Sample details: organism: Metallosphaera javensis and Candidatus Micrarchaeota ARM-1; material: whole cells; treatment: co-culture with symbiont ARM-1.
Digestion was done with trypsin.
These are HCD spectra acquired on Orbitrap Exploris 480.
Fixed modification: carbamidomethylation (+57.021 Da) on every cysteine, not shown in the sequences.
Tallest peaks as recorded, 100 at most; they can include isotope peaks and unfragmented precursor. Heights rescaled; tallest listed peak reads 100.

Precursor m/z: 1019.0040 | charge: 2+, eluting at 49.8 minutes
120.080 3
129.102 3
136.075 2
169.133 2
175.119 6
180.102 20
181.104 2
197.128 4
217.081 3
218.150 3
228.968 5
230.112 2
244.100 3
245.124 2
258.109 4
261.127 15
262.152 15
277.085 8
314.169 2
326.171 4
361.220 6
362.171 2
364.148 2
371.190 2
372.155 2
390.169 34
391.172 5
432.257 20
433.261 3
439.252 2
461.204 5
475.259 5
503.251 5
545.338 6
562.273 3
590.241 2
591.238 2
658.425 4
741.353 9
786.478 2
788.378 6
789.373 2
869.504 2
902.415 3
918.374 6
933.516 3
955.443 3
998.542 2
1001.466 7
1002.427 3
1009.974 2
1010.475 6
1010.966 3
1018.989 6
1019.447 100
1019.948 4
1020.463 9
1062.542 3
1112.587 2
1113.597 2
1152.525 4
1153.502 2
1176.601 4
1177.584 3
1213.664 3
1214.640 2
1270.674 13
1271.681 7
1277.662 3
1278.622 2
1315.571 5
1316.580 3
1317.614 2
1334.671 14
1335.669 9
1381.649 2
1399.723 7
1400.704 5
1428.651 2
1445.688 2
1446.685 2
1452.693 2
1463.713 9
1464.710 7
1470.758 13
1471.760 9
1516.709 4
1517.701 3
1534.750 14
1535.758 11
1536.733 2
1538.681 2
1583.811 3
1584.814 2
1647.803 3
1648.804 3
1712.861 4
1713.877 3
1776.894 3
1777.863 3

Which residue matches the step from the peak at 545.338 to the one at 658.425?
Gap 113.087: leucine or isoleucine (L/I), residue mass 113.084.

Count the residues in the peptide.
18 residues long.

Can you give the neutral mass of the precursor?
From (m/z − 1.00728) × 2 we get 2035.993 Da.

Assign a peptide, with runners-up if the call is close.
IM[Oxidation]EIAEGTNEM[Oxidation]QLIAVSR (confidence 99%)

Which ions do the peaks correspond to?
175.119,y1+
197.128,b2-CH4SO+
245.124,y2-NH3+
258.109,internal-AEG
261.127,b2+
262.152,y2+
277.085,internal-M[Oxidation]E
314.169,internal-EIA
326.171,b3-CH4SO+
361.220,y3+
362.171,a3+
371.190,internal-IAEG
372.155,b3-H2O+
390.169,b3+
391.172,b3+ M+1
432.257,y4+
433.261,y4+ M+1
439.252,b4-CH4SO+
461.204,internal-M[Oxidation]EIA
475.259,a4+
503.251,b4+
545.338,y5+
658.425,y6+
786.478,y7+
933.516,y8+
1010.475,precursor-NH3++
1176.601,y10+
1270.674,y12-CH4SO+
1271.681,y12-CH4SO+ M+1
1277.662,y11+
1334.671,y12+
1335.669,y12+ M+1
1399.723,y13-CH4SO+
1445.688,y13-H2O+
1446.685,y13-H2O+ M+1
1463.713,y13+
1464.710,y13+ M+1
1470.758,y14-CH4SO+
1471.760,y14-CH4SO+ M+1
1534.750,y14+
1535.758,y14+ M+1
1776.894,y16+

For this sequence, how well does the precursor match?
Using the theoretical m/z of 1019.0032, one obtains an error of +0.8 ppm.

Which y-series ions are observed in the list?
y1, y2, y3, y4, y5, y6, y7, y8, y10, y11, y12, y13, y14 and y16.

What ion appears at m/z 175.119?
m/z 175.119 is y1+: the last residue (R), charge 1+.